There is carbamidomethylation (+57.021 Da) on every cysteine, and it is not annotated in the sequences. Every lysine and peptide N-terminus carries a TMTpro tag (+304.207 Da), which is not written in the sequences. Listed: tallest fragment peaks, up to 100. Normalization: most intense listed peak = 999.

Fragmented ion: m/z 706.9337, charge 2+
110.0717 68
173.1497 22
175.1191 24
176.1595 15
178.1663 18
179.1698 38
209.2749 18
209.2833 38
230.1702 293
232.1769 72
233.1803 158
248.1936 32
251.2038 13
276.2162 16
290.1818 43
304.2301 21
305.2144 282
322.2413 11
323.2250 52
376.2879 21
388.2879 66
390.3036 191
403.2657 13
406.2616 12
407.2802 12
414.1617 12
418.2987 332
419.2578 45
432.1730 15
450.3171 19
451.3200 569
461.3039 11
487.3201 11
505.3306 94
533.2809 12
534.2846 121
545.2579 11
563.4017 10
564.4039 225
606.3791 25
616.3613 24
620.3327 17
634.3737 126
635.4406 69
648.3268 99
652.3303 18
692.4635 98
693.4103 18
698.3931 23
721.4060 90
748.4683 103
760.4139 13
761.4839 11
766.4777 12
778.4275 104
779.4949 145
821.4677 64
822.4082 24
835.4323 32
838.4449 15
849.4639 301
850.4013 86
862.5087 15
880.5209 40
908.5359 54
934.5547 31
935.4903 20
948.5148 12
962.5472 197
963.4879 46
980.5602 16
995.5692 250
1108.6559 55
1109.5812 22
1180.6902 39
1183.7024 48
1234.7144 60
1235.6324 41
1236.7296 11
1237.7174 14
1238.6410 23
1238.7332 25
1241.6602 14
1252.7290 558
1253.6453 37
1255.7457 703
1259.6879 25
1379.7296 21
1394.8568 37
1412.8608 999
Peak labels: y1 = 451.3200 | y2 = 564.4039 | y3 = 635.4406 | y4 = 692.4635 | y5 = 779.4949 | y6 = 908.5359 | y7 = 995.5692 | b1 = 418.2987 | b2 = 505.3306 | b3 = 634.3737 | b4 = 721.4060 | b5 = 778.4275 | b6 = 849.4639 | b7 = 962.5472 | y5-H2O = 761.4839 | b2-H2O = 487.3201 | b3-H2O = 616.3613 | b5-H2O = 760.4139 | a1 = 390.3036 | a3 = 606.3791 | a4 = 693.4103 | a6 = 821.4677 | a7 = 934.5547 | precursor = 1412.8608 | tag ion = 305.2144
Possible sequences:
- ISESGAIK, probability 99%
PTMs: only the fixed ones | Elemental formula: C50[13C]14H111N11[15N]4O19 | Mass error: -0.2 ppm | Matched intensity: 54% | Backbone bonds with an ion: 7 of 7 | Protein match: Phosducin-like protein 3 (PDCL3, A0A9F2WFL7) | Position in protein: 200-207 | Organism: Python bivittatus | Observed mass: 1411.853 Da

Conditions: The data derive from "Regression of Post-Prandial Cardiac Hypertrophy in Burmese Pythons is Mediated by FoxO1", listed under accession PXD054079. Organism: Python bivittatus. Sample details: material: heart ventricle tissue; mixed: pooled feeding timepoints (TMT multiplex). Protease: trypsin. Measurements were performed with Q Exactive HF-X as the instrument. These are deconvoluted peaks, so an ion of higher charge, the precursor included, can appear at its 1+ m/z.